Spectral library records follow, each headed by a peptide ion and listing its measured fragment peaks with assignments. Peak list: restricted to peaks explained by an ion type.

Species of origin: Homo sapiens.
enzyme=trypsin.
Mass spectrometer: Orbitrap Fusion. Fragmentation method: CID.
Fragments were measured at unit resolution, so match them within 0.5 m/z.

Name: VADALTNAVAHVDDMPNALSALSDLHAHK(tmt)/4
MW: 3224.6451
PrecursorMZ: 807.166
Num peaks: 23
568.42 74 y14^3
575.24 13 y8^2
582.02 16 b12^2
610.96 20 y9^2
654.40 43 y10^2
696.90 34 b14^2
710.96 27 y11^2
762.34 13 b15^2
791.11 14 y20^3
824.16 12 y21^3
851.79 61 y14^2
885.92 29 y23^3
903.51 16 b18^2
917.85 25 y15^2
919.60 100 y24^3
957.28 64 y25^3
960.22 14 b19^2
975.20 15 y16^2
981.07 22 y26^3
1019.38 80 y27^3
1043.22 18 y28^3
1523.62 15 b15
1524.63 15 b15 13C
Certainty: 99%

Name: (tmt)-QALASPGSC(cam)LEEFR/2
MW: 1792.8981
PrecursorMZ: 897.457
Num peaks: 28
322.18 19 y2
330.21 13 a1
358.19 35 b1
401.17 8 a2
429.22 39 b2
451.13 13 y3
514.36 9 a3
542.30 64 b3
613.29 74 b4
672.36 8 a5
682.34 11 b5-18
700.38 73 b5
853.26 10 y6
888.62 31 p-18^2
997.37 8 y8
1094.42 100 y9
1095.26 11 y9 13C
1181.46 83 y10
1182.43 11 y10 13C
1214.56 7 b10
1252.49 82 y11
1253.42 7 y11 13C
1343.61 25 b11
1365.57 44 y12
1436.59 63 y13
1437.67 9 y13 13C
1472.67 42 b12
1619.72 10 b13
Certainty: 99%